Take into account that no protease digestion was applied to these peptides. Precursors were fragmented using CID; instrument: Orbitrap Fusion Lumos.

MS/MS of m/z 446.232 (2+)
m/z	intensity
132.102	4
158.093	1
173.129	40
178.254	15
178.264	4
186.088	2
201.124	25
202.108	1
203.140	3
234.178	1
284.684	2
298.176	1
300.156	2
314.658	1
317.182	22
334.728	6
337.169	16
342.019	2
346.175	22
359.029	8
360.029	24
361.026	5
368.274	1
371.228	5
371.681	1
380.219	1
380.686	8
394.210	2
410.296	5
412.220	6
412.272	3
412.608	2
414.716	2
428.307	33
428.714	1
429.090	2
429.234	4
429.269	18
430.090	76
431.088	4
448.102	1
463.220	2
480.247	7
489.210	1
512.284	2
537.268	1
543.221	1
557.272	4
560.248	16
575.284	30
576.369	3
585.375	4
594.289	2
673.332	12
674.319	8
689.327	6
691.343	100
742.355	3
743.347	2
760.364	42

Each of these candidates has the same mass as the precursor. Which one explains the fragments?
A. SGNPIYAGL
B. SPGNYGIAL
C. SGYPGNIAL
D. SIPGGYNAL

D, SIPGGYNAL.

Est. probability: 0.99
Peak identities:
y1 +L	132.102
y2 +A	203.140
y3 +N	317.182
y4 +Y	480.247
y5 +G	537.268
y6 +G	594.289
y7 +P	691.343
b2 +SI	201.124
b3 +P	298.176
b5 +GG	412.220
b6 +Y	575.284
b7 +N	689.327
b8 +A	760.364
y3-NH3	300.156
y4-NH3	463.220
y7-NH3	674.319
b5-H2O	394.210
b6-H2O	557.272
b8-H2O	742.355
a2	173.129
int(NA-CO)	158.093
int(NA)	186.088
int(PGGYN)	489.210
int(PGGYNA)	560.248